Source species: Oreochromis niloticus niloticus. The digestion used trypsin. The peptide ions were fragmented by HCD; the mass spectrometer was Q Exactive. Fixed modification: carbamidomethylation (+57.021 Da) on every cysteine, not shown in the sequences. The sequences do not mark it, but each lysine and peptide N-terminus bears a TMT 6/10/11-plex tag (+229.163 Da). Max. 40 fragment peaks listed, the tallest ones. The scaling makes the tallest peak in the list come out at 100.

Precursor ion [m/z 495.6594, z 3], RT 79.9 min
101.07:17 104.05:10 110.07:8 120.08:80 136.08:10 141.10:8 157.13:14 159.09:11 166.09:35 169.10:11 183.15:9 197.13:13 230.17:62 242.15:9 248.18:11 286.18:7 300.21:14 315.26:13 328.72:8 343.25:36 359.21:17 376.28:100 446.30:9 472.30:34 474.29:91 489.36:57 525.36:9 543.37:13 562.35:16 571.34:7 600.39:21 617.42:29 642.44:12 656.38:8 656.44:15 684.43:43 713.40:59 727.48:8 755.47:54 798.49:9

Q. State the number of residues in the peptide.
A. 9 amino acid residues.

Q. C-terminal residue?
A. Residue: lysine (K).

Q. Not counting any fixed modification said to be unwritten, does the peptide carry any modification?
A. No, there is none to report.

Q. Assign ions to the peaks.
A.
  101.07 immonium Q
  104.05 immonium M
  230.17 tag ion
  242.15 IQ internal
  315.26 a(1)
  343.25 b(1)
  376.28 y(1)
  446.30 a(2)
  474.29 b(2)
  489.36 y(2)
  571.34 b(3)
  600.39 y(3)-NH3
  617.42 y(3)
  656.44 a(4)
  684.43 b(4)
  727.48 a(5)
  755.47 b(5)

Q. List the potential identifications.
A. LMPIAIQLK (confidence 99%)

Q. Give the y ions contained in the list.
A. y1, y2 and y3.

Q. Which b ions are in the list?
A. b1, b2, b3, b4 and b5.

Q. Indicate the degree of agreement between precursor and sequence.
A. The calculated m/z is 495.6595, so the error is -0.1 ppm.